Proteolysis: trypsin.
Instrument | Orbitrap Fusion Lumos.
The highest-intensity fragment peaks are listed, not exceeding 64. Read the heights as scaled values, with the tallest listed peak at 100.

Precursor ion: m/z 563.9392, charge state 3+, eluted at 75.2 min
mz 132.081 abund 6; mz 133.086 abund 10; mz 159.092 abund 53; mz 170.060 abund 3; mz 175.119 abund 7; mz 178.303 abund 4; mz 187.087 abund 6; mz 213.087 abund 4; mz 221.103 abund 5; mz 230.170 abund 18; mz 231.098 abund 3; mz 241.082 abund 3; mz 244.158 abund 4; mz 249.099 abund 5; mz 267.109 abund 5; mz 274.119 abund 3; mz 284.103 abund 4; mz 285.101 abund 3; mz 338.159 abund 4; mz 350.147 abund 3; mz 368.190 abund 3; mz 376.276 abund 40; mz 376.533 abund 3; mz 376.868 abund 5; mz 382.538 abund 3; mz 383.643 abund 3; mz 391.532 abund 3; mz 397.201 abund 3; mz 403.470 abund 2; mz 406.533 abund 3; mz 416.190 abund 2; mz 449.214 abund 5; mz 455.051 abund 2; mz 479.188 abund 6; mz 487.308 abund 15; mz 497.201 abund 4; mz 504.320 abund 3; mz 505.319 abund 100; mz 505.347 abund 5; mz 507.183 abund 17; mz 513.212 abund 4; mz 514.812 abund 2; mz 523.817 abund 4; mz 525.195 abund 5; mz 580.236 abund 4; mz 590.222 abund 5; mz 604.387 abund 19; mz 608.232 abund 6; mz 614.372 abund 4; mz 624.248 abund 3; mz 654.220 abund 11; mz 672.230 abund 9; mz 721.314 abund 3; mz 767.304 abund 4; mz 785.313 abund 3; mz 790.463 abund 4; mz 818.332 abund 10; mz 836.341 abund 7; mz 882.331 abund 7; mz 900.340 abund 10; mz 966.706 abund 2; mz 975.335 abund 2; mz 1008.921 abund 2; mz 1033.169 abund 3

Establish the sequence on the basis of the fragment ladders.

A precursor at m/z 563.9392 with charge 3+ means a neutral mass of 1688.796 Da.

y-ion series, C-terminus onward, starting at 19.018 (water plus a proton):
y1 376.276: +357.258 = K(+229.16)
y2 505.319: +129.043 = E
y3 604.387: +99.068 = V
y4 790.463: +186.076 = W
Gap between the last y ion and the whole peptide (MH+): 899.34 = a stretch of undetermined residues

b series, read from the N-terminus, starting from a proton (1.007):
b? 525.195: +524.188 = a stretch of undetermined residues
b? 672.230: +147.035 = M(+15.99)
b? 785.313: +113.083 = L/I
b? 900.340: +115.027 = D

Sequence with mass gaps: {524.188}M[Oxidation]LDWVEK[TMT6plex]. L = Leu or Ile.

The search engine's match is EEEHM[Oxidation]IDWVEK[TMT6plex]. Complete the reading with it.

EEEH accounts for the 524.188 gap (calc. 524.187).
Its calculated mass is 1688.792 Da, and the precursor gives 1688.796.

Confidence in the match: 0.99
Explained peaks: 376.28 = y1, 505.32 = y2, 604.39 = y3, 790.46 = y4, 525.20 = b4, 672.23 = b5, 785.31 = b6, 900.34 = b7, 487.31 = y2-H2O, 244.16 = y2-H2O 2+, 241.08 = b2-H2O, 507.18 = b4-H2O, 608.23 = b5-CH4SO, 654.22 = b5-H2O, 721.31 = b6-CH4SO, 767.30 = b6-H2O, 836.34 = b7-CH4SO, 882.33 = b7-H2O, 231.10 = a2, 497.20 = a4, 249.10 = internal EH-H2O, 267.11 = internal EH, 285.10 = internal HM[Oxidation], 513.21 = internal HM[Oxidation]ID, 159.09 = Imm-W, 230.17 = tag ion